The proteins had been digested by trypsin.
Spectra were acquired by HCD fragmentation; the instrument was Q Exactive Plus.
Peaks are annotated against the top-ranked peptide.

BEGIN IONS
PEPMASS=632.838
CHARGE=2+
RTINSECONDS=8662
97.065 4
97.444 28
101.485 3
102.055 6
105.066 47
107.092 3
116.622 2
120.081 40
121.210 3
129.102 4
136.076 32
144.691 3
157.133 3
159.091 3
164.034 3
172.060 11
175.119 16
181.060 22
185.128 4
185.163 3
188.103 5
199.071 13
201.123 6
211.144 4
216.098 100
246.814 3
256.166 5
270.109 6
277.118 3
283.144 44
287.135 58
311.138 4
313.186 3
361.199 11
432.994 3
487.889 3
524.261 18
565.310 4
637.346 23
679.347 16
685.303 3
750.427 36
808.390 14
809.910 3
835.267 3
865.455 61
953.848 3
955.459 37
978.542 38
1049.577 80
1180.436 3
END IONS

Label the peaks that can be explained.
y1 +R (175.119), y2 +W (361.199), y3 +Y (524.261), y4 +L (637.346), y5 +L (750.427), y6 +D (865.455), y7 +I (978.542), y8 +A (1049.577), b2 +SQ (216.098), b3 +A (287.135), b2-NH3 (199.071), b3-NH3 (270.109), a2 (188.103), int. AI-CO (157.133), int. AI (185.128), int. QAI (313.186), imm(Y) (136.076), imm(W) (159.091)

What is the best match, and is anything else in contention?
SQAIDLLYWR - high

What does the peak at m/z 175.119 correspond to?
The peak at m/z 175.119 is y1: the last residue (R), charge 1+.

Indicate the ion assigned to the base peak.
The signal at m/z 216.098 is annotated b2: the first 2 residues (SQ), charge 1+.

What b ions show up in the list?
b2 and b3.

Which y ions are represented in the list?
y1, y2, y3, y4, y5, y6, y7 and y8.